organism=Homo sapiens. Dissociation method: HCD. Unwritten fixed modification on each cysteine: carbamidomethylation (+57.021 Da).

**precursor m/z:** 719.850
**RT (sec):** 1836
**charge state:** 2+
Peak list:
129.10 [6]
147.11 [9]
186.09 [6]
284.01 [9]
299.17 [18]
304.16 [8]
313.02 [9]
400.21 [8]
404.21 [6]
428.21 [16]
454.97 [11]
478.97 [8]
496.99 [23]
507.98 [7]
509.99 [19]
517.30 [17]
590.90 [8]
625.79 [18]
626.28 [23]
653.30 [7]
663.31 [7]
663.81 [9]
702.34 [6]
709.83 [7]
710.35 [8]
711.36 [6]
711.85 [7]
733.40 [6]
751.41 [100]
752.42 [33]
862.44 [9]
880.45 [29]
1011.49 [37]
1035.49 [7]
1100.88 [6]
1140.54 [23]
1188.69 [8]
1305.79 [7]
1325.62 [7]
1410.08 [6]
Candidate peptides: {"LGQEMEPHLQEK": "very high"}
Formula: C61H99N17O21S; Share of listed intensity explained: 63%; Protein match: Ubiquitin carboxyl-terminal hydrolase 25 (USP25, Q9UHP3); Neutral mass: 1437.685 Da; Order not fixed by the main ion series: G2-Q3, P7-H8, Q10-E11
Peaks accounted for:
- 147.11: y1
- 404.21: y3
- 517.30: y4
- 751.41: y6
- 880.45: y7
- 1011.49: y8
- 1140.54: y9
- 1325.62: y11
- 663.31: y11^2+
- 299.17: b3
- 428.21: b4
- 1035.49: b9
- 129.10: y1-H2O
- 733.40: y6-H2O
- 862.44: y7-H2O
- 625.79: y10-H2O^2+
- 626.28: y10-NH3^2+
- 186.09: int(GQ)
- 663.81: y11^2+ iso1